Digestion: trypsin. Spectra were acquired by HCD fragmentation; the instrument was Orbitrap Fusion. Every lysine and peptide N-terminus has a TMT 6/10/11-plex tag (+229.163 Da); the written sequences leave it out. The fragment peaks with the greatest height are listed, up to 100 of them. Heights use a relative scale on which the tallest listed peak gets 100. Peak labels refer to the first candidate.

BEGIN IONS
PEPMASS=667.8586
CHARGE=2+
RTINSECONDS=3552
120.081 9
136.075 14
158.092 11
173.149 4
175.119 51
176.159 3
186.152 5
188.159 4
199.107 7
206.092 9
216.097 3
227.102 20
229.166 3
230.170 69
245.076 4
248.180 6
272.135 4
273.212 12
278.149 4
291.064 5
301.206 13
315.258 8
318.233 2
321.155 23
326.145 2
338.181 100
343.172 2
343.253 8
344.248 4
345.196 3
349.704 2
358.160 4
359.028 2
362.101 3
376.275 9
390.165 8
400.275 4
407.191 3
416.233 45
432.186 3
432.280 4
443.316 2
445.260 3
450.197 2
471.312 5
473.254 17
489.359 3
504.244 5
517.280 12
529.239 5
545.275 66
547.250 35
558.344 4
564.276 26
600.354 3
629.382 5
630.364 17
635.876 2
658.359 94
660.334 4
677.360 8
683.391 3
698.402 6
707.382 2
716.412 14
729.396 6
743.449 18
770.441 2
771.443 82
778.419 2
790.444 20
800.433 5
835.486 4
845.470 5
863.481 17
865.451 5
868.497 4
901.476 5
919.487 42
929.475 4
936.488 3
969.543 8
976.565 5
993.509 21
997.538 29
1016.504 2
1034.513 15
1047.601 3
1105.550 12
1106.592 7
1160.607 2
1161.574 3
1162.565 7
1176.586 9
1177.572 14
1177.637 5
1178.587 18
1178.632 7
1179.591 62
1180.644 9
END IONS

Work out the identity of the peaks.
m/z 136.075: immonium Y
m/z 158.092: y1-NH3
m/z 175.119: y1
m/z 199.107: int(PE-CO)
m/z 227.102: int(PE)
m/z 230.170: intact tag
m/z 245.076: int(DE)
m/z 273.212: a1
m/z 301.206: b1
m/z 321.155: y2-NH3
m/z 338.181: y2
m/z 358.160: int(DEL)
m/z 390.165: int(PEY)
m/z 416.233: b2
m/z 450.197: y3-NH3
m/z 517.280: a3
m/z 545.275: b3
m/z 547.250: y4-NH3
m/z 564.276: y4
m/z 630.364: a4
m/z 658.359: b4
m/z 660.334: y5-NH3
m/z 677.360: y5
m/z 743.449: a5
m/z 771.443: b5
m/z 790.444: y6
m/z 868.497: b6
m/z 901.476: y7-H2O
m/z 919.487: y7
m/z 969.543: a7
m/z 997.538: b7
m/z 1016.504: y8-H2O
m/z 1034.513: y8
m/z 1160.607: b8

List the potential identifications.
  ADELLPEYR, 0.99

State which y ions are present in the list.
y1, y2, y4, y5, y6, y7 and y8.

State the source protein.
Small ribosomal subunit protein uS15m (bonsai, Q8WTC1), residues 54 to 62.